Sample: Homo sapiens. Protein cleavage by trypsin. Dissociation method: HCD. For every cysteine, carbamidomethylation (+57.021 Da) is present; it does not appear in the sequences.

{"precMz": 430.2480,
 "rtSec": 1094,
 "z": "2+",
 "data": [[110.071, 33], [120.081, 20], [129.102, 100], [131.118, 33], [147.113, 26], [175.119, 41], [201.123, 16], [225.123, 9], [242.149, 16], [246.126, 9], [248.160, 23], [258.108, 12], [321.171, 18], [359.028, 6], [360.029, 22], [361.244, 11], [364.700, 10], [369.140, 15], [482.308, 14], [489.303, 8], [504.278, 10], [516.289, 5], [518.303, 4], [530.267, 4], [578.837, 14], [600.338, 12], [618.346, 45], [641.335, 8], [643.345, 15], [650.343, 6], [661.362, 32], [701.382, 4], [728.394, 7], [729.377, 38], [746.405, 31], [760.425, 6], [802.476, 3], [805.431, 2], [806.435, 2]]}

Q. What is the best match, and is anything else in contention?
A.
* LQEQLTK (prob. 95%)

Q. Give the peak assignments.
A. 129.102 is y1-H2O | 147.113 is y1 | 225.123 is b2-NH3 | 242.149 is b2 | 248.160 is y2 | 361.244 is y3 | 364.700 is y6-H2O²⁺ | 489.303 is y4 | 600.338 is y5-H2O | 618.346 is y5 | 728.394 is y6-H2O | 729.377 is y6-NH3 | 746.405 is y6

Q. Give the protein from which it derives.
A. Bridge-like lipid transfer protein family member 3A (BLTP3A, Q6BDS2), residues 848 to 854; it is shared, with other genes numbering 2.

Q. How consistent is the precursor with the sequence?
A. Calculated m/z: 430.2478; error: +0.4 ppm.

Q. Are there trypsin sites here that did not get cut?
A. No site was missed.